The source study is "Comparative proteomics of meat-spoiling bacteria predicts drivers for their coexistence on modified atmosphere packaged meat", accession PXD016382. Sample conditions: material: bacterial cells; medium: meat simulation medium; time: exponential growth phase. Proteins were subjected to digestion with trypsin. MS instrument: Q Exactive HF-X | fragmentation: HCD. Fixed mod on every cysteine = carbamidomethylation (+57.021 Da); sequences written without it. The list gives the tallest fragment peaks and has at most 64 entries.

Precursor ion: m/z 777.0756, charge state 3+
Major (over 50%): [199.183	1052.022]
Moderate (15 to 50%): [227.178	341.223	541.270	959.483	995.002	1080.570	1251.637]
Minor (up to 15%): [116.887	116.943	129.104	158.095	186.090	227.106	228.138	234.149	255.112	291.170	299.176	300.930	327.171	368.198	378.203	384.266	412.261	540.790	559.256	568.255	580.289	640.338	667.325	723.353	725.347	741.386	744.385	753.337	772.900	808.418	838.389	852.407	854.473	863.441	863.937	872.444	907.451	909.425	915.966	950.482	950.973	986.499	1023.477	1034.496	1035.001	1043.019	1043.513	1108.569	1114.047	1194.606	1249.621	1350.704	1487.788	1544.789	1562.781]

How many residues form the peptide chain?
23 residues long.

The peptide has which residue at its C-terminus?
Lysine, symbol K.

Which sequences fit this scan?
IINASSQAGHVGNPELTVYSGSK
Conf.: 99%

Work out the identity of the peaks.
129.104: y1-H2O+, 158.095: int NA-CO, 186.090: int NA, 199.183: a2+, 227.106: int PE, 227.178: b2+, 228.138: int IN, 234.149: y2+, 291.170: y3+, 299.176: int INA, 341.223: b3+, 368.198: int VGNP, 378.203: y4+, 384.266: a4+, 412.261: b4+, 540.790: y10++, 541.270: y5+, 640.338: y6+, 741.386: y7+, 744.385: y14++, 772.900: y15++, 808.418: y16++, 854.473: y8+, 863.441: y17-H2O++, 863.937: y17-NH3++, 872.444: y17++, 907.451: y18-NH3++, 915.966: y18++, 950.482: y19-H2O++, 950.973: y19-NH3++, 959.483: y19++, 995.002: y20++, 1043.019: y21-H2O++, 1043.513: y21-NH3++, 1052.022: y21++, 1080.570: y10+, 1108.569: y22++, 1194.606: y11+, 1251.637: y12+, 1350.704: y13+, 1544.789: y15+

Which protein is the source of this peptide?
diacetyl reductase [(S)-acetoin forming] (MX635_12870, A0AAW8RFN5, Carnobacterium divergens), residues 138 to 160 (shared; other genes: 1).

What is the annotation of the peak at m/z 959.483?
m/z 959.483 = y19++; the last 19 residues (SSQAGHVGNPELTVYSGSK), charge 2+.

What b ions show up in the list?
b2, b3 and b4.